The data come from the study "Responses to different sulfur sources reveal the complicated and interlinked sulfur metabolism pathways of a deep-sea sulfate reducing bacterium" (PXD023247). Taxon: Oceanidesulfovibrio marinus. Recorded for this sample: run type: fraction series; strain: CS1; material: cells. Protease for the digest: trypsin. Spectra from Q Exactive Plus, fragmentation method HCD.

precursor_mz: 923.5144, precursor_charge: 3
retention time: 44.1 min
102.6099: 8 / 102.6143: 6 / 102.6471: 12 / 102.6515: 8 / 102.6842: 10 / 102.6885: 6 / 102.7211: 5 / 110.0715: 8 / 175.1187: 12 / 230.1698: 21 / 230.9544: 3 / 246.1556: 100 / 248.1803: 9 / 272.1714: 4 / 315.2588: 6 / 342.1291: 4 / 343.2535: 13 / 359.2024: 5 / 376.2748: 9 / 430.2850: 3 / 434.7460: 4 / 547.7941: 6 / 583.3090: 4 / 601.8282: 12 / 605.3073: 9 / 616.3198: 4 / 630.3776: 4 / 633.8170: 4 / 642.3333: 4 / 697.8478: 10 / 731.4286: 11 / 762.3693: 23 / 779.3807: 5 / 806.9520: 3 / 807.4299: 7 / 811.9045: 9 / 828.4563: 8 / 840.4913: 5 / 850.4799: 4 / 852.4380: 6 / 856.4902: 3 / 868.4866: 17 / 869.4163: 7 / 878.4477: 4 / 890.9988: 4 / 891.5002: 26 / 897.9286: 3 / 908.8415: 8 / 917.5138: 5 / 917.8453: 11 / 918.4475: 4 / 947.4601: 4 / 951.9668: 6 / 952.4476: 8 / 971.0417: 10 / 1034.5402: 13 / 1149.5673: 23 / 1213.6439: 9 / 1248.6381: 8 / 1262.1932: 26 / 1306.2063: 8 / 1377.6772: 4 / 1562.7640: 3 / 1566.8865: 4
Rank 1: [+229.1629]-ISTNAGC[+57.0215]LRPLTVVTQPGTIVDAR
How sure: good
Cleavages seen: 8 of 23
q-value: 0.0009
Measured neutral mass: 2767.521 Da
What each peak is: y1 (175.1187) | cleaved tag (230.1698) | y2 (246.1556) | a1 (315.2588) | b1 (343.2535) | b2 (430.2850) | internal-PGTIVD (583.3090) | b9++ (601.8282) | b13++ (806.9520) | y8 (828.4563) | b14++ (856.4902) | parent-H2O+++ (917.5138) | parent-NH3+++ (917.8453) | b16++ (971.0417) | y23++ (1213.6439) | b22++ (1262.1932) | y15 (1566.8865)